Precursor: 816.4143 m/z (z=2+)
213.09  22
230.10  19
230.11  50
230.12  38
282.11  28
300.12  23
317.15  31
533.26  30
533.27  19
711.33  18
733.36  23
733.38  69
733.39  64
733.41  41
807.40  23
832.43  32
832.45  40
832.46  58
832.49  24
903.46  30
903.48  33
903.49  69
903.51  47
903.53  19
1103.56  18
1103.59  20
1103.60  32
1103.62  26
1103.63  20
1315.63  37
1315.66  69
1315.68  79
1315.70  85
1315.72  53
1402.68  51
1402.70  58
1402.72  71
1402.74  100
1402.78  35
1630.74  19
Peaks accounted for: 533.27 is y(5), 733.38 is y(7), 832.45 is y(8), 903.49 is y(9), 1103.60 is y(11), 1315.68 is y(13), 1402.72 is y(14), 230.11 is b(2), 317.15 is b(3), 213.09 is b(2)-NH3, 300.12 is b(3)-NH3, 711.33 is b(7)-H2O, 807.40 is precursor-H2O^2
Candidate: TQSPDSLAVSLGERAT
Reliability: 90%
Not ruled out: nothing close
Mods: none | Elemental formula: C67H114N20O27 | Mass error: -1.3 ppm | Backbone bonds with an ion: 7 of 15 | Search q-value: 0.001 | Protein match: Immunoglobulin kappa variable 4-1 (IGKV4-1, P06312) | Location: 25-40 | Species: Homo sapiens | Order taken from the database: T1-Q2, P4-D5, S6-L7, S10-L11, G12-T16

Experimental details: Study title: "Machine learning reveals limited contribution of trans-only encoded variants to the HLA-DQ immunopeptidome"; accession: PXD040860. The sample material stems from Homo sapiens. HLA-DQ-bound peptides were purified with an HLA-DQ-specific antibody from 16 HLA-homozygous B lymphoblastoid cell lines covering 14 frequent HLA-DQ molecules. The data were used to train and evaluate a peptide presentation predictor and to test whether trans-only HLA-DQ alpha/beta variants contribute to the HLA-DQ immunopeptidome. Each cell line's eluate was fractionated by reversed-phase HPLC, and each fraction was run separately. Conditions of this sample: run type: fraction series; strain: IHW09052; material: HLA-homozygous B lymphoblastoid cells; medium: RPMI with 15% fetal bovine serum and sodium pyruvate; extract: HLA-DQ-bound peptides (SPVL3 antibody affinity eluate); fraction: RP-HPLC fraction 21. Measurement was carried out with no protease digestion. Analysis was carried out on TripleTOF 5600.